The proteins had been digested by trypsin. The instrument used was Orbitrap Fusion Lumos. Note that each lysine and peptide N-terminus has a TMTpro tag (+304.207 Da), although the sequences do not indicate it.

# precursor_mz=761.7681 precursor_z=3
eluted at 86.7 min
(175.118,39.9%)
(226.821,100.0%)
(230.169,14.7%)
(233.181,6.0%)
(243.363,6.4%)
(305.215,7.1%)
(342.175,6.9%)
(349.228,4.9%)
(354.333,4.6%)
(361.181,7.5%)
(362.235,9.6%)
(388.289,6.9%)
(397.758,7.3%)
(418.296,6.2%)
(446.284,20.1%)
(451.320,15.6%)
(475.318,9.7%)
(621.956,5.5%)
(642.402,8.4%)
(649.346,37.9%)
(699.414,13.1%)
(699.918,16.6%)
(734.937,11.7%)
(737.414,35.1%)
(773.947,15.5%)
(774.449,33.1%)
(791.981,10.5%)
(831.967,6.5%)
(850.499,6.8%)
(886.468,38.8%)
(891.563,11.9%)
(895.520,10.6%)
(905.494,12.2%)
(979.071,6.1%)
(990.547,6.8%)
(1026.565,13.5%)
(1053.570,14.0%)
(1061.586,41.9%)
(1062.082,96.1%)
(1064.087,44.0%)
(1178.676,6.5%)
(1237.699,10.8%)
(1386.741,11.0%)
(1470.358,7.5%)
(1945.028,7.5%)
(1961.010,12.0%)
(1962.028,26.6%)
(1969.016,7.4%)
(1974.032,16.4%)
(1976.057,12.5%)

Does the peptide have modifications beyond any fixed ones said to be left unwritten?
The answer is no.

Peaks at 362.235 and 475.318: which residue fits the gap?
The match is leucine or isoleucine (L/I): gap 113.083, residue mass 113.084.

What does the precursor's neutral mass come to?
2282.282 Da, calculated as (m/z − 1.00728) × 3.

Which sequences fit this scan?
GIFDIKDAINQVADR (high, 99%)

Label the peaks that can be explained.
mz,ion
175.118,y1
305.215,intact tag
342.175,internal NQV
361.181,y3
362.235,b1
475.318,b2
699.414,b7 2+
699.918,b7 2+ M+1
734.937,b8 2+
737.414,b4
773.947,y11 2+
850.499,b5
886.468,y8

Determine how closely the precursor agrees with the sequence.
The error is -2.4 ppm, given a calculated m/z of 761.7699.

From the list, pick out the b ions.
b1, b2, b4, b5, b7 and b8.

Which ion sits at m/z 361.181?
m/z 361.181 = y3; the last 3 residues (ADR), charge 1+.